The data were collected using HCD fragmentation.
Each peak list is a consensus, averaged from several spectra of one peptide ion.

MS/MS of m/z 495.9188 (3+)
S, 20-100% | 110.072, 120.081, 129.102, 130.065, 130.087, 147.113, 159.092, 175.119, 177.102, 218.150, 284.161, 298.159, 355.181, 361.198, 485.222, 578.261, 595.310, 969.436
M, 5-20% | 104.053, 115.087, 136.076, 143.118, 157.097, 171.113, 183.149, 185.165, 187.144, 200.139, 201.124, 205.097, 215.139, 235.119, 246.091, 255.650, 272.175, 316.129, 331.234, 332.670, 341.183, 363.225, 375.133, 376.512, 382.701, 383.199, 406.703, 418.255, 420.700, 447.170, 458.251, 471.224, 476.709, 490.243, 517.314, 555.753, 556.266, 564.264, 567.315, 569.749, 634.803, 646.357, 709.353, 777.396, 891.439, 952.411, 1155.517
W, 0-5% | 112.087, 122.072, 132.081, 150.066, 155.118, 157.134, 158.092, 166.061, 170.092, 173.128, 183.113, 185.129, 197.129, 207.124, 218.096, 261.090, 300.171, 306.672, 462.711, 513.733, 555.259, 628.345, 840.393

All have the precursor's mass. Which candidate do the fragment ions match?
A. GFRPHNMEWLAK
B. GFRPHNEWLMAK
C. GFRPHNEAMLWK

(A)

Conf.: almost certain
Identified fragments:
  147.113 y1
  218.150 y2
  331.234 y3
  517.314 y4
  646.357 y5
  777.396 y6
  891.439 y7
  205.097 b2
  361.198 b3
  458.251 b4
  595.310 b5
  298.159 b5^2
  709.353 b6
  355.181 b6^2
  840.393 b7
  420.700 b7^2
  969.436 b8
  485.222 b8^2
  1155.517 b9
  578.261 b9^2
  634.803 b10^2
  129.102 y1-H2O
  130.087 y1-NH3
  200.139 y2-H2O
  201.124 y2-NH3
  628.345 y5-H2O
  952.411 b8-NH3
  476.709 b8-NH3^2
  569.749 b9-NH3^2
  177.102 a2
  567.315 a5
  490.243 prec-NH3^3
  157.134 int LA-CO
  185.129 int LA
  207.124 int PH-CO
  218.096 int NM-CO
  235.119 int PH
  246.091 int NM
  261.090 int ME
  272.175 int WL-CO
  300.171 int WL
  316.129 int EW
  375.133 int NME
  447.170 int MEW
  104.053 imm M
  110.072 imm H
  112.087 imm R-NH3
  120.081 imm F
  159.092 imm W